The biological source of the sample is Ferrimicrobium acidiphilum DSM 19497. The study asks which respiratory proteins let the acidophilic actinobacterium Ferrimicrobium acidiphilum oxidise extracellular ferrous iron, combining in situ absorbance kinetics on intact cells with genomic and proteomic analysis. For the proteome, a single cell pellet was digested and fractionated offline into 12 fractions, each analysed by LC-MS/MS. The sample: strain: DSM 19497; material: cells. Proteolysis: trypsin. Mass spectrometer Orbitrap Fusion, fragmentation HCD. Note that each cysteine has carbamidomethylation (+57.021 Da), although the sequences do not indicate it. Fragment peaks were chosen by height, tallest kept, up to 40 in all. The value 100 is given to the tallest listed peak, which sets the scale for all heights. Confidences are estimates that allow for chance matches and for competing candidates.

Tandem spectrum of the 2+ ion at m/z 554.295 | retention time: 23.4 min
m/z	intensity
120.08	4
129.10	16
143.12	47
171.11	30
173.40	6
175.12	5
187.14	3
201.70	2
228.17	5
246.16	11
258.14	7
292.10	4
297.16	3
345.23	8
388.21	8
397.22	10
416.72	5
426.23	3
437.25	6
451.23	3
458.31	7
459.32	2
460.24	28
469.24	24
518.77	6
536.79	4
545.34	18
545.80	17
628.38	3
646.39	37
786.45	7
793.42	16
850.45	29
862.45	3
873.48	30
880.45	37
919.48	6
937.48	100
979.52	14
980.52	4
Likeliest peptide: AVSGM[Oxidation]TSLVAR
Confidence: almost certain, 99%
Elemental formula: C45H82N14O16S
Theoretical neutral mass: 1106.5754 Da
Share of listed intensity explained: 78%
From protein: Periplasmic binding protein domain-containing protein (FEAC_28220, A0A0D8FQN3)
Protein positions: 116-126
Organism: Ferrimicrobium acidiphilum
Order not fixed by the main ion series: none
Assigned peaks:
m/z 937.48: y9
m/z 143.12: a2
m/z 646.39: y6
m/z 873.48: y9-CH4SO
m/z 171.11: b2
m/z 850.45: y8
m/z 460.24: y9-H2O²⁺
m/z 469.24: y9²⁺
m/z 545.34: y5
m/z 793.42: y7
m/z 246.16: y2
m/z 397.22: y7²⁺
m/z 388.21: y7-H2O²⁺
m/z 345.23: y3
m/z 458.31: y4
m/z 258.14: b3
m/z 786.45: y8-CH4SO
m/z 919.48: y9-H2O
m/z 518.77: y10²⁺
m/z 175.12: y1
m/z 416.72: y8-H2O²⁺
m/z 292.10: int. SGM[Oxidation]
m/z 628.38: y6-H2O
m/z 297.16: b4-H2O